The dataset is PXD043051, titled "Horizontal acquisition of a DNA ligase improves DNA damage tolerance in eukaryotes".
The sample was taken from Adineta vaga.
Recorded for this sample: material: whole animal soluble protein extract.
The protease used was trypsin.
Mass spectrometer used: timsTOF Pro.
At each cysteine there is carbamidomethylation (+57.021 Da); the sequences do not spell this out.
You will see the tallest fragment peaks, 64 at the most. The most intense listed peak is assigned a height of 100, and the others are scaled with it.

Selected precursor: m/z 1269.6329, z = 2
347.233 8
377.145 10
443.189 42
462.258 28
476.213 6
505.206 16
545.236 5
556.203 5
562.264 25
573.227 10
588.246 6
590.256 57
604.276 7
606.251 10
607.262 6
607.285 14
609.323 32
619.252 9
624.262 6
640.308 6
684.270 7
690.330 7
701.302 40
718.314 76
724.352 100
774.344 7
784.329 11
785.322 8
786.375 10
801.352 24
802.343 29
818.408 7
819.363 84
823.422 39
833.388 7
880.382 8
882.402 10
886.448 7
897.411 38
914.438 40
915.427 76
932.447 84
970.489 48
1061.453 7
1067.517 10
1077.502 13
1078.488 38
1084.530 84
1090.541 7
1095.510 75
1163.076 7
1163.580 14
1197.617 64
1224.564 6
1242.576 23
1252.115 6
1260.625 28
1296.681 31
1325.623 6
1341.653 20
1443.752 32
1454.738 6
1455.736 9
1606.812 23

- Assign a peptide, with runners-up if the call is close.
  NVNDFQTLYFVLNFVDFDLSK [confident]

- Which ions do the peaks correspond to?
  724.35 (y6) | 932.45 (b8) | 819.36 (b7) | 1084.53 (y9) | 718.31 (b6) | 915.43 (b8-NH3) | 1095.51 (b9) | 1197.62 (y10) | 590.26 (b5) | 970.49 (y8) | 443.19 (b4) | 914.44 (b8-H2O) | 823.42 (y7) | 1078.49 (b9-NH3) | 1443.75 (y12) | 609.32 (y5) | 1296.68 (y11) | 802.34 (b7-NH3) | 462.26 (y4) | 1260.63 (parent-H2O 2+) | 562.26 (a5) | 801.35 (b7-H2O) | 1242.58 (b10) | 1606.81 (y13) | 1341.65 (b11) | 505.21 (int(NDFQ)) | 1163.58 (y19 2+ isotope) | 1077.50 (b9-H2O) | 1067.52 (a9) | 377.15 (int(NDF)) | 573.23 (b5-NH3) | 1455.74 (b12 isotope) | 347.23 (y3) | 1163.08 (y19 2+) | 1224.56 (b10-H2O) | 1454.74 (b12) | 476.21 (int(VNDF))